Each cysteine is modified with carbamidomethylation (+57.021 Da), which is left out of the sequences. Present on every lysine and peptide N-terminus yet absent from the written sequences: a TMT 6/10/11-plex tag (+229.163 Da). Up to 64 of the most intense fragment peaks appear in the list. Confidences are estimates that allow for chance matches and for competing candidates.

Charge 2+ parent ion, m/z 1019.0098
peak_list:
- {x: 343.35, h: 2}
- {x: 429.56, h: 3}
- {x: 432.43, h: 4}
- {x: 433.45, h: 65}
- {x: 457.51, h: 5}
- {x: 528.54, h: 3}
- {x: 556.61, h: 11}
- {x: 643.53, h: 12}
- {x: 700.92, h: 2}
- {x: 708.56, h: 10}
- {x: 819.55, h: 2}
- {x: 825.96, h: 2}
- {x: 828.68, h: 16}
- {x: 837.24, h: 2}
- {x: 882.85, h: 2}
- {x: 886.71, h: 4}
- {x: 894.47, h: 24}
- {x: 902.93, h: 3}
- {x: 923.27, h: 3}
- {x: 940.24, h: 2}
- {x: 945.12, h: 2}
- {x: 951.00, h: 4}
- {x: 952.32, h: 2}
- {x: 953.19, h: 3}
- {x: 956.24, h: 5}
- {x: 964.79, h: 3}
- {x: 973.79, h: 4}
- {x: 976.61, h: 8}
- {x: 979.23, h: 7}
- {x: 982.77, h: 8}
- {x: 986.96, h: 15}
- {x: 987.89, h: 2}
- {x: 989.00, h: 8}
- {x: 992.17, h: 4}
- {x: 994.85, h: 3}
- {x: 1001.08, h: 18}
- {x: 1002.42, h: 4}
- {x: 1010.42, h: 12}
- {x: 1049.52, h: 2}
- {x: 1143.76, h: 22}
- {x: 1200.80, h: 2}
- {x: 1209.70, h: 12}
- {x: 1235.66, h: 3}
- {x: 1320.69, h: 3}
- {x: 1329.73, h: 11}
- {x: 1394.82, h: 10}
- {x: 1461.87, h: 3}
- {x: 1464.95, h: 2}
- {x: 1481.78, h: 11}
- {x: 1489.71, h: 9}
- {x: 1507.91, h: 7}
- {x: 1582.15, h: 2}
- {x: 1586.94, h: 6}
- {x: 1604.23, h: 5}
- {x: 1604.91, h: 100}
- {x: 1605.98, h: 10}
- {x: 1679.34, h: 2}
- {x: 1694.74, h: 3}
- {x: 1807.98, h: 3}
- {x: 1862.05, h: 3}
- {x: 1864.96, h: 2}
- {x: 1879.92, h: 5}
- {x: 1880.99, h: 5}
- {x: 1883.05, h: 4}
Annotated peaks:
343.35,b1
429.56,a2
433.45,y2
457.51,b2
528.54,a3
556.61,b3
643.53,b4
708.56,y4
819.55,y5-18
828.68,b6
894.47,y6
1010.42,precursor-18(2+)
1143.76,b8
1200.80,b9
1209.70,y8
1320.69,y9-17
1329.73,b10
1394.82,y10
1461.87,a11
1481.78,y11
1489.71,b11
1586.94,b12-18
1604.91,b12
1605.98,b12 13C
Best match: INVSGQWEGECN(+0.98)GK (prob. 99%)
Chemical formula: C81[13C]8H139N21[15N]2O29S
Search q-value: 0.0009
Precursor neutral mass: 2036.005 Da
Order not shown by the fragments: G5-Q6, W7-E8, G13-K14

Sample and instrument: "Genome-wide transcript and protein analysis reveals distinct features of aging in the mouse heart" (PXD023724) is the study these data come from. Species sampled: Mus musculus. Whole hearts lysed in SDS buffer, reduced/alkylated, methanol/chloroform precipitated, Lys-C/trypsin digested, TMT 10-plex labelled, basic reversed-phase fractionated into 24 fractions, LC-MS/MS on Orbitrap Fusion. Experimental condition: strain: Diversity Outbred; material: heart; mixed in run: 10 mice of ages 6, 12 and 18 months, both sexes. The digesting enzyme was trypsin. Note that the data were acquired on Orbitrap Fusion with CID fragmentation. Fragment m/z values are accurate only to about 0.5.